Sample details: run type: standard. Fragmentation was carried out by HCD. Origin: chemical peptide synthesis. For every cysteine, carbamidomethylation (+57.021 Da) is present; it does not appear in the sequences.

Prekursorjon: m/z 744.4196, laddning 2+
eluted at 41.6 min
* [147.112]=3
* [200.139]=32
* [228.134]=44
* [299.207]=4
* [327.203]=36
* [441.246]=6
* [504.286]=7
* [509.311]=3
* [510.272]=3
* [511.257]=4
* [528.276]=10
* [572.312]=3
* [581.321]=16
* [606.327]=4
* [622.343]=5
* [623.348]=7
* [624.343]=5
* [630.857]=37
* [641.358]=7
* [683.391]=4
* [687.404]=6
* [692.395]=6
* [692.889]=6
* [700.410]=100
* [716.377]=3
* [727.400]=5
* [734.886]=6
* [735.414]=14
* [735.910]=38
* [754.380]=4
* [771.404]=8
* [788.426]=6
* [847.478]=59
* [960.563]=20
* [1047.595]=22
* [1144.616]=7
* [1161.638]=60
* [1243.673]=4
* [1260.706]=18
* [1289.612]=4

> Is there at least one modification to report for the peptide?
No, none to report.

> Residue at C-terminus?
The residue is lysine (K).

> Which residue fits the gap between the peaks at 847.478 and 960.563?
Observed 113.085, residue mass 113.084, matched to leucine or isoleucine (L/I).

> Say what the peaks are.
700.410 y_6
1161.638 y_10
847.478 y_7
228.134 b_2
735.910 parent-NH3^2
630.857 y_11^2
327.203 b_3
200.139 a_2
1047.595 y_9
960.563 y_8
1260.706 y_11
581.321 y_10^2
735.414 parent-H2O^2
528.276 b_5
771.404 b_7-NH3
641.358 b_6
623.348 b_6-H2O
504.286 y_4
1144.616 y_10-NH3
441.246 b_4
788.426 b_7
687.404 y_12^2
622.343 y_11-NH3^2
299.207 a_3
1243.673 y_11-NH3
510.272 b_5-H2O
572.312 y_10-H2O^2
147.112 y_1

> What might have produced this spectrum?
NLVNSLFPVNRSK
Match probability: 99%

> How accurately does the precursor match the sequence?
A theoretical m/z of 744.4201 puts the error at -0.6 ppm.